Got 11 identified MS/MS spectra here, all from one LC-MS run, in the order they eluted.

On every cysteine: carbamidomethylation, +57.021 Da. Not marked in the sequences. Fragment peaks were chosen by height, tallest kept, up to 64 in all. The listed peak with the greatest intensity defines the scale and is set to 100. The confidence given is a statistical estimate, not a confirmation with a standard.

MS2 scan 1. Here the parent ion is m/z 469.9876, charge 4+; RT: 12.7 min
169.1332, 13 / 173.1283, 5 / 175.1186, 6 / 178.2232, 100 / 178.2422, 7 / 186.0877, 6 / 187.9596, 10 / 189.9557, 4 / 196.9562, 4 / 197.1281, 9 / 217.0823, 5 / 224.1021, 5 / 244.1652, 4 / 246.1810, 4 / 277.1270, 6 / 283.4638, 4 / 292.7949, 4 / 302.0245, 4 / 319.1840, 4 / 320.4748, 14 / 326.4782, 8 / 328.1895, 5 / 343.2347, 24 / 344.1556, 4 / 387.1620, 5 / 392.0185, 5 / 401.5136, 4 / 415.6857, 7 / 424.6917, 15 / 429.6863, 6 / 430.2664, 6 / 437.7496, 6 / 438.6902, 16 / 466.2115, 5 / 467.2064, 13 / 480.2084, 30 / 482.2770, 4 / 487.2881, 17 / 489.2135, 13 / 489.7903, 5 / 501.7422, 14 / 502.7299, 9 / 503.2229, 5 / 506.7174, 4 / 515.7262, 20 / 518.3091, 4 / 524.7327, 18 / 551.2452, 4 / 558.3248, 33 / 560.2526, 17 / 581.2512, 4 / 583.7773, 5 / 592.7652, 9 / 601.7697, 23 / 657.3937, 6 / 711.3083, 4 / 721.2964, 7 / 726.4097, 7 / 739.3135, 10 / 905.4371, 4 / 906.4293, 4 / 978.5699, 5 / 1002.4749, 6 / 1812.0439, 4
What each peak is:
246.18,y2 +VK
343.23,y3 +P
430.27,y4 +S
487.29,y5 +G
558.32,y6 +A
657.39,y7 +V
387.16,b3 +DRD
739.31,b7
438.69,b8++ +H
292.79,b8+++
489.21,b9++ +T
326.48,b9+++
524.73,b10++ +A
560.25,b11++ +A
721.30,b7-H2O
429.69,b8-H2O++
480.21,b9-H2O++
515.73,b10-H2O++
551.25,b11-H2O++
601.77,b12-H2O++
169.13,internal PV-CO
197.13,internal PV
Proposed sequence: DRDGHGTHTAATVAGSPVK
Assignment confidence: 99%
Not ruled out: nothing close
PTMs: none
Cleavages seen: 12 of 18
Measured neutral mass: 1875.921 Da

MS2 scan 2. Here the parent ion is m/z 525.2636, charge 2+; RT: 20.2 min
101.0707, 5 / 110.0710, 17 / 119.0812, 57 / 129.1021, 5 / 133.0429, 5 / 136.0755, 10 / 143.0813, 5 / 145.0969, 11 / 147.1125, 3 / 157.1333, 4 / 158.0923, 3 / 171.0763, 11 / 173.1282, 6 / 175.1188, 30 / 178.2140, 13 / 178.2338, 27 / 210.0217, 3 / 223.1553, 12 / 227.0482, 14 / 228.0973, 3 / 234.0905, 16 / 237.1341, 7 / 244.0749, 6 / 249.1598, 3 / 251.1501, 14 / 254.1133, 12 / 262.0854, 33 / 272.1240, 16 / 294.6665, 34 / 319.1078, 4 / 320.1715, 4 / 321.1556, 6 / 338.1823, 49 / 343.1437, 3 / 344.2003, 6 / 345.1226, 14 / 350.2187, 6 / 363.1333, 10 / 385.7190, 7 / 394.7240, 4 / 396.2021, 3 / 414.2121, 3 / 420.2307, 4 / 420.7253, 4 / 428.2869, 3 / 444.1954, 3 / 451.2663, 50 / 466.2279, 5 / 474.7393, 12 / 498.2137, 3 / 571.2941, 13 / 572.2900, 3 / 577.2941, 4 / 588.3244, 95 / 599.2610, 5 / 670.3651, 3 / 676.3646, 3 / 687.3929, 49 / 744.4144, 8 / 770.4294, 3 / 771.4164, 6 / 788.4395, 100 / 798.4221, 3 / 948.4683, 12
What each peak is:
175.12,y1 +R
338.18,y2 +Y
451.27,y3 +I
588.32,y4 +H
294.67,y4++
687.39,y5 +V
344.20,y5++
788.44,y6 +T
394.72,y6++
948.47,y7 +C
474.74,y7++
262.09,b2 +TC
363.13,b3 +T
599.26,b5 +VH
158.09,y1-NH3
320.17,y2-H2O
321.16,y2-NH3
571.29,y4-NH3
670.37,y5-NH3
770.43,y6-H2O
771.42,y6-NH3
385.72,y6-H2O++
466.23,y7-NH3++
244.07,b2-H2O
345.12,b3-H2O
444.20,b4-H2O
234.09,a2
223.16,internal HI-CO
237.13,internal VH
251.15,internal HI
350.22,internal VHI
414.21,internal HIY
498.21,internal CTVH
110.07,immonium H
133.04,immonium C(cam)
136.08,immonium Y
Proposed sequence: TCTVHIYR
Assignment confidence: 99%
Not ruled out: nothing close
PTMs: only the fixed ones
Cleavages seen: 7 of 7
Measured neutral mass: 1048.513 Da

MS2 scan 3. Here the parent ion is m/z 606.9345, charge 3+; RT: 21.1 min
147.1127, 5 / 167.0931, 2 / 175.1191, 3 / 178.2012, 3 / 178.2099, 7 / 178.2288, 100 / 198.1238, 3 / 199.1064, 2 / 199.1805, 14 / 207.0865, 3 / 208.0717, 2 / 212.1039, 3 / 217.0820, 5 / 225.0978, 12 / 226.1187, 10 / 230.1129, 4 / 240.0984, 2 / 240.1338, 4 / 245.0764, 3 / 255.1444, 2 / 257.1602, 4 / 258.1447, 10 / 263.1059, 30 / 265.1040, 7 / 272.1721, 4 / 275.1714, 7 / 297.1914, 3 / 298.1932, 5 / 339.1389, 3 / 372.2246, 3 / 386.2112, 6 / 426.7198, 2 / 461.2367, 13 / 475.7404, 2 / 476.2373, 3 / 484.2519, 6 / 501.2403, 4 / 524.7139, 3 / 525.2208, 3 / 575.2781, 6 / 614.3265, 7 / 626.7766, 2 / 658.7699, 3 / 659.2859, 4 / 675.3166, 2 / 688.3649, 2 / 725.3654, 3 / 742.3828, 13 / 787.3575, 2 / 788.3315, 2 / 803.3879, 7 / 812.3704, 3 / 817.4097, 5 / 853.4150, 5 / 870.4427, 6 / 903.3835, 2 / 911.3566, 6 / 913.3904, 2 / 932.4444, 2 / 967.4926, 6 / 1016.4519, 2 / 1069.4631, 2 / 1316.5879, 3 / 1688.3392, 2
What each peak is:
147.11,y1 +K
275.17,y2 +Q
372.22,y3 +P
675.32,y6 +GDM
812.37,y7 +H
225.10,b2 +SH
339.14,b3 +N
658.77,b12++
257.16,y2-H2O
258.14,y2-NH3
207.09,b2-H2O
Proposed sequence: SHNFTVSSM(ox)HGDMPQK
Assignment confidence: 90%
Not ruled out: nothing close
PTMs: oxidation on M9
Cleavages seen: 8 of 15
Measured neutral mass: 1817.782 Da
Further peaks fit a co-eluting peptide: DEPQQLDNPR (2+, m/z 606.29): y1 175.12, b2 245.08, y2 272.17, y4 501.24, y5 614.33, y6 742.38, y7 870.44, y8 967.49

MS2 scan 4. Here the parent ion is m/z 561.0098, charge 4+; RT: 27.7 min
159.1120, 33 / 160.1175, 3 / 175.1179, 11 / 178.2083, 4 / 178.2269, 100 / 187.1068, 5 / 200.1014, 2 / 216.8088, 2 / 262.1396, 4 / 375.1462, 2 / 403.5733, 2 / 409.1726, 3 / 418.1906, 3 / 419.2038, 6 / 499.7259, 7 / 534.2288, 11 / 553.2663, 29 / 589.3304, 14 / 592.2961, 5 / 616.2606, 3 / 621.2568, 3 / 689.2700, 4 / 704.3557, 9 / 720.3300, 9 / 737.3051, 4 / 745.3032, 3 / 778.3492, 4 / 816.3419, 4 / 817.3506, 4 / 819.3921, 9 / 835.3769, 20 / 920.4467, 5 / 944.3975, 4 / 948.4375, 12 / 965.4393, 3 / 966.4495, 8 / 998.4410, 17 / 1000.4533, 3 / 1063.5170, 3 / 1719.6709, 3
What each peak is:
262.14,y2 +DK
592.30,y5 +SKD
778.35,y7 +GE
835.38,y8 +G
418.19,y8++
998.44,y9 +Y
499.73,y9++
720.33,y13++
187.11,b2 +SV
159.11,a2
160.12,a2 M+1
Proposed sequence: SVDDKQEEAQIYGGESKDDK
Assignment confidence: 90%
Not ruled out: nothing close
PTMs: none
Cleavages seen: 7 of 19
Measured neutral mass: 2240.010 Da

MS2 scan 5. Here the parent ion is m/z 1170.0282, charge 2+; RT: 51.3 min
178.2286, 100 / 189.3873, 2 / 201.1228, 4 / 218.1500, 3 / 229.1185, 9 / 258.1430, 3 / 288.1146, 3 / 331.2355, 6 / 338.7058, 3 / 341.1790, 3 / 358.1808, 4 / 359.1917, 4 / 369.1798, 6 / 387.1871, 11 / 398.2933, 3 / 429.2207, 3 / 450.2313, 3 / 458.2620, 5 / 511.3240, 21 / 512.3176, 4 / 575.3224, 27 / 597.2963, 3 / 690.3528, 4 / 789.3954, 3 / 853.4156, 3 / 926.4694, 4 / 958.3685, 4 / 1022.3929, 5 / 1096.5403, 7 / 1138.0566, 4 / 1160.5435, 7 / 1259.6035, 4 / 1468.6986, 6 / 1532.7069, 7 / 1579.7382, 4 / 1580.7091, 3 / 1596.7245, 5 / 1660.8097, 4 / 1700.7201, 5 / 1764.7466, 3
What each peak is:
218.15,y2 +AK
331.24,y3 +I
575.32,y5 +PM(ox)
690.35,y6 +D
853.42,y7 +Y
1596.72,y14
229.12,b2 +VE
387.19,b4 +TG
1764.75,b16
511.32,y5-CH4SO
1160.54,y10-CH4SO
1532.71,y14-CH4SO
369.18,b4-H2O
597.30,b6-H2O
201.12,a2
359.19,a4
358.18,internal PM(ox)I
429.22,internal PM(ox)IA
Proposed sequence: VETGVEQGDTVSM(ox)HYDPM(ox)IAK
Assignment confidence: 90%
Not ruled out: nothing close
PTMs: oxidation on M13 and oxidation on M18
Cleavages seen: 8 of 20
Measured neutral mass: 2338.042 Da

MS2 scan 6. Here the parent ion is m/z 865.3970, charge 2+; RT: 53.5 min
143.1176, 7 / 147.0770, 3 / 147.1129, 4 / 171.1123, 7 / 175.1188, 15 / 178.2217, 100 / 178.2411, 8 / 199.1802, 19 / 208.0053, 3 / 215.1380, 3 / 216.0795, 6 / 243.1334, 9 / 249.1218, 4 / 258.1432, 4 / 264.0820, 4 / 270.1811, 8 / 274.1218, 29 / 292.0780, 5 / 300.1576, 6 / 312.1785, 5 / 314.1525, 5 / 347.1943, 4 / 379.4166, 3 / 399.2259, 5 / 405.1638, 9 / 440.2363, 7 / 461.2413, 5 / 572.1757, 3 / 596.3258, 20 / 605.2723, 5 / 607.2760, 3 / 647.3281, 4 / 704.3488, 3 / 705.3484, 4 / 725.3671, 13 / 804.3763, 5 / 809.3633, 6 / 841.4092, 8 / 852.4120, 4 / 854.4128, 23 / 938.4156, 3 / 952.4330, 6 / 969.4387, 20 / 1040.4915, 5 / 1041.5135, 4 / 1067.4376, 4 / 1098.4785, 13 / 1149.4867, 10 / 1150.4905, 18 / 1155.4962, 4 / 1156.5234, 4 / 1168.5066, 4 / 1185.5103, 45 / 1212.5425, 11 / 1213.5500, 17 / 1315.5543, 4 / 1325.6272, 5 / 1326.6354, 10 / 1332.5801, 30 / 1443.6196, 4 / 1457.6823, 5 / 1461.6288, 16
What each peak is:
147.11,y1 +K
347.19,y3 +AE
605.27,y5 +EE
704.35,y6 +V
841.41,y7 +H
1040.49,y9 +AQ
1212.54,y11 +GD
1325.63,y12 +L
274.12,b2 +IC
405.16,b3 +M
258.14,y2-H2O
952.43,y8-NH3
Proposed sequence: ICMLGDAQHVEEAEK
Assignment confidence: 90%
Not ruled out: nothing close
PTMs: only the fixed ones
Cleavages seen: 9 of 14
Measured neutral mass: 1728.779 Da
Further peaks fit a co-eluting peptide: VGIEFSEDEEGVQHR (2+, m/z 865.90): y1 175.12, b3 270.18, y2 312.18, b4 399.23, y3 440.24, y5 596.33, y6 725.37, y7 854.41, y8 969.44, y9 1098.48, y10 1185.51, y11 1332.58, y12 1461.63

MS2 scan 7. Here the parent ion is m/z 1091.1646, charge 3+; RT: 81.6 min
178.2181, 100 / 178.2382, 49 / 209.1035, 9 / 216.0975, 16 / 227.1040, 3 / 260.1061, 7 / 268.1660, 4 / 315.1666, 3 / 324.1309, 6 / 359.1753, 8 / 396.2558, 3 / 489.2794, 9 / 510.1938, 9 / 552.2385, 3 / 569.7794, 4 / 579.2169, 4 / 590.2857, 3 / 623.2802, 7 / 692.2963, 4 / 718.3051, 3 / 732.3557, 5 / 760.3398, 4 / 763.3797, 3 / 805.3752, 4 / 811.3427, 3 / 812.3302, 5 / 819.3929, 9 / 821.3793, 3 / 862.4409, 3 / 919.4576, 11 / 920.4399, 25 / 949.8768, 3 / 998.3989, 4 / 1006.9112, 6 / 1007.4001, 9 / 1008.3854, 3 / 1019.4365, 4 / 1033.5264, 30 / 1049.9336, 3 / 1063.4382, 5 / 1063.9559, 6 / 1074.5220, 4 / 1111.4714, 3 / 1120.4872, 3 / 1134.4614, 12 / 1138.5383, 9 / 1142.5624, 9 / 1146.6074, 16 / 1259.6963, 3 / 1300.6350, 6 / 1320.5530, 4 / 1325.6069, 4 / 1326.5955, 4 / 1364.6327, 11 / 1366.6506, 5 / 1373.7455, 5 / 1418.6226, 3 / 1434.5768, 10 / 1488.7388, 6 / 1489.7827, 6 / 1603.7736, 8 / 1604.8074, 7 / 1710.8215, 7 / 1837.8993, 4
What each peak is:
489.28,y4
819.39,y8
920.44,y9 +T
1033.53,y10 +L
1146.61,y11 +I
1259.70,y12 +L
1373.75,y13 +N
1488.74,y14 +D
1603.77,y15 +D
1837.90,y17 +PH
919.46,y17++
209.10,b2 +AH
324.13,b3 +D
510.19,b5 +AD
623.28,b6 +L
760.34,b7 +H
1019.44,b9 +CV
1134.46,b10 +D
1320.55,b11 +W
1434.58,b12 +N
949.88,b16++
1006.91,b17++ +N
1063.44,b18++ +L
998.40,b17-NH3++
1111.47,b19-NH3++
1325.61,b24-H2O++
216.10,internal GSA
315.17,internal NTV
579.22,internal PHDDN
692.30,internal PHDDNL
Proposed sequence: AHDADLHCVDWNPHDDNLILTGSADNTVR
Assignment confidence: 99%
Not ruled out: nothing close
PTMs: only the fixed ones
Cleavages seen: 18 of 28
Measured neutral mass: 3270.472 Da

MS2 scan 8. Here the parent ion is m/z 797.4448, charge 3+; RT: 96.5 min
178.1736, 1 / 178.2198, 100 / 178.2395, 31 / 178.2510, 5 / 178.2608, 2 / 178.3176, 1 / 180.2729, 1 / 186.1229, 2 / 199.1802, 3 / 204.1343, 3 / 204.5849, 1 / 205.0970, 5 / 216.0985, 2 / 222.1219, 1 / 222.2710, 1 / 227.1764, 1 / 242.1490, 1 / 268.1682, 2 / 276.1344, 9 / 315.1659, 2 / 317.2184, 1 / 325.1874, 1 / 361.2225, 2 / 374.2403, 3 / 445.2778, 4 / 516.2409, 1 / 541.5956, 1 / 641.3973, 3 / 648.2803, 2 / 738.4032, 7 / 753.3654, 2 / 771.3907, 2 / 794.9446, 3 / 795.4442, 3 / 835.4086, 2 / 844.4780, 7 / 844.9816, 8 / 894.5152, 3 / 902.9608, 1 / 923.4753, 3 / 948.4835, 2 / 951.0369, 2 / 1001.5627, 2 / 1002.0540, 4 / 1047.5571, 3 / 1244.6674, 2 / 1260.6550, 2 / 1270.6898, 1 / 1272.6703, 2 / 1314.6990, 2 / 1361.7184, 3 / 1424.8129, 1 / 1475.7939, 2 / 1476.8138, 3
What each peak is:
204.13,y2 +GK
317.22,y3 +L
374.24,y4 +G
445.28,y5 +A
641.40,y7 +PV
1475.79,y15
738.40,y15++
794.94,y16++ +I
844.48,y17++ +V
951.04,y19++ +NV
1001.56,y20++ +T
205.10,b2 +FG
276.13,b3 +A
186.12,y2-H2O
1361.72,y14-NH3
242.15,internal GAL
268.17,internal PVA
315.17,internal TNV
325.19,internal PVAG
795.44,y16++ M+1
844.98,y17++ M+1
Proposed sequence: FGALTNVVIPRPSPNGEPVAGLGK
Assignment confidence: 99%
Not ruled out: nothing close
PTMs: none
Cleavages seen: 12 of 23
Measured neutral mass: 2389.313 Da

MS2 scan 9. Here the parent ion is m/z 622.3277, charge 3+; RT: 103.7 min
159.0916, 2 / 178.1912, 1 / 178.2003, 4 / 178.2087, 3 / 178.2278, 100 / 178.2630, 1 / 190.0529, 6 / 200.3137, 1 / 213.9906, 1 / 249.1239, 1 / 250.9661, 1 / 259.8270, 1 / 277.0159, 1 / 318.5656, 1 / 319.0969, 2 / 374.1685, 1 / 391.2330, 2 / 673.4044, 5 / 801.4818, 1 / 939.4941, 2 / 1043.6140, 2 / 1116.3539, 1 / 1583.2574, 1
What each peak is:
391.23,y3 +PFK
673.40,y6 +PGK
1043.61,y9 +EIK
190.05,b1 +(ac)-M(ox)
319.10,b2 +E
159.09,immonium W
Proposed sequence: (ac)-M(ox)EFWGIEIKPGKPFK
Assignment confidence: 90%
Not ruled out: nothing close
PTMs: acetylation on the N-terminus and oxidation on M1
Cleavages seen: 5 of 14
Measured neutral mass: 1863.961 Da

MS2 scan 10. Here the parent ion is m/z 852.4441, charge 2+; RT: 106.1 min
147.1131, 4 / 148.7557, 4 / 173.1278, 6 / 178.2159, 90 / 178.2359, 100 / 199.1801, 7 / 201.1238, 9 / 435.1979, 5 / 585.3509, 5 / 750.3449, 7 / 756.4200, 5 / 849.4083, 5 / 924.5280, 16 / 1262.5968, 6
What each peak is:
147.11,y1 +K
435.20,y3 +CQ
750.34,y6 +SDI
849.41,y7 +V
1262.60,y10 +NWL
201.12,b2 +TV
173.13,a2
Proposed sequence: TVIQNWLVSDICQK
Assignment confidence: 90%
Not ruled out: nothing close
PTMs: only the fixed ones
Cleavages seen: 6 of 13
Measured neutral mass: 1702.874 Da

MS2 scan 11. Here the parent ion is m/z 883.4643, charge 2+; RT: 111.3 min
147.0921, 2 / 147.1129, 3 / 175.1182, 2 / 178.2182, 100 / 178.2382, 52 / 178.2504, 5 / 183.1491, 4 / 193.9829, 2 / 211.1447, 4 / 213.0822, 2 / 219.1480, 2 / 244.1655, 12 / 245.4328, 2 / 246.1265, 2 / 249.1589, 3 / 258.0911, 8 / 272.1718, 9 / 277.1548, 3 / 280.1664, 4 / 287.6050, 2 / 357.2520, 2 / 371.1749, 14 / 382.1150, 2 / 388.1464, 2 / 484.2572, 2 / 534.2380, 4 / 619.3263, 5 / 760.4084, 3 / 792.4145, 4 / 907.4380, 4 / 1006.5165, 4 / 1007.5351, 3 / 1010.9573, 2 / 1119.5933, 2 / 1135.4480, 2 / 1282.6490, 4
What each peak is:
147.11,y1 +K
244.17,y2 +P
357.25,y3 +L
792.41,y8
907.44,y9 +D
1006.52,y10 +V
1119.59,y11 +L
1282.65,y12 +Y
211.14,b2 +LP
371.17,b3 +C
484.26,b4 +I
760.41,b6 +YL
183.15,a2
534.24,internal PCIY
Proposed sequence: LPCIYLVDSGGAYLPK
Assignment confidence: 99%
Not ruled out: nothing close
PTMs: only the fixed ones
Cleavages seen: 10 of 15
Measured neutral mass: 1764.914 Da

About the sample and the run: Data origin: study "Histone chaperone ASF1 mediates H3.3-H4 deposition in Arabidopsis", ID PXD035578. Source organism: Arabidopsis thaliana. The study asks whether the Arabidopsis histone chaperone ASF1 works with the HIRA (H3.3) or CAF-1 (H3.1) deposition pathway. Immunoprecipitation-mass spectrometry of tagged ASF1A and ASF1B from inflorescences identified interacting proteins, alongside genetic, chromatin and transcriptomic analyses of asf1 mutants. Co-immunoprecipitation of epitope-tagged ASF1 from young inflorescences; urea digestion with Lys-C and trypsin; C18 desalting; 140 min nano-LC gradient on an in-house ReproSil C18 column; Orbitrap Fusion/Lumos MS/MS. Recorded for this sample: strain: Col-0; method: IP-MS, 140 min gradient, Orbitrap. The proteins had been digested by trypsin. How were the ions fragmented? By HCD.